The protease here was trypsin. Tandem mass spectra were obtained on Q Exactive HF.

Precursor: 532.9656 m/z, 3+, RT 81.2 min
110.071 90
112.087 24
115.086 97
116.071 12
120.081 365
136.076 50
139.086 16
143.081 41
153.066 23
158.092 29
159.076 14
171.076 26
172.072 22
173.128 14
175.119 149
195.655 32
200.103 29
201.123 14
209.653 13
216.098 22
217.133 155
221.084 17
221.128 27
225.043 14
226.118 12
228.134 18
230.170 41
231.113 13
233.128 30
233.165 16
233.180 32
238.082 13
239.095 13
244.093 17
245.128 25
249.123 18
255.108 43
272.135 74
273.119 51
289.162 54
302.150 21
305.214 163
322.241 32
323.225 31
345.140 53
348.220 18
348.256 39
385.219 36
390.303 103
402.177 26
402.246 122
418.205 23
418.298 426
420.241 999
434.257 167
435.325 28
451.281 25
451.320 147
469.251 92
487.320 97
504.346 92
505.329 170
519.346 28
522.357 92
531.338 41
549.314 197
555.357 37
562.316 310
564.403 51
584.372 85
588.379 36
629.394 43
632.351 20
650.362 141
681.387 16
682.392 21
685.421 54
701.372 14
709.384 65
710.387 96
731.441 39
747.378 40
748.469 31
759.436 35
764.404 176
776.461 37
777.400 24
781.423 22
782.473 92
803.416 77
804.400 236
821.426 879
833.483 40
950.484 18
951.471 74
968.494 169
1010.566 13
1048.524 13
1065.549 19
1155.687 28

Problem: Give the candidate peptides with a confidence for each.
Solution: {"[+304.2071]-LNPFGNTFLNR": "confident, 99%"}

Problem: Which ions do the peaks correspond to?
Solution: {"y1": 175.12, "y2": 289.16, "y3": 402.25, "y4": 549.31, "y5": 650.36, "y6": 764.40, "y7": 821.43, "y8": 968.49, "y9": 1065.55, "b1": 418.30, "b3": 629.39, "b4": 776.46, "b5": 833.48, "y1-17": 158.09, "y2-17": 272.14, "y3-17": 385.22, "y5-18": 632.35, "y6-17": 747.38, "y7-18": 803.42, "y7-17": 804.40, "y8-18": 950.48, "y8-17": 951.47, "y9-17": 1048.52, "b4-17": 759.44, "a1": 390.30, "a2": 504.35, "a4": 748.47, "internal-GN": 172.07, "internal-NT": 216.10, "internal-PF-28": 217.13, "internal-TF-28": 221.13, "internal-LN": 228.13, "internal-TF-18": 231.11, "internal-PF": 245.13, "internal-TF": 249.12, "internal-GNT-18": 255.11, "internal-GNT": 273.12, "internal-PFG": 302.15, "immonium R-17": 112.09, "immonium F": 120.08, "tag ion": 305.21}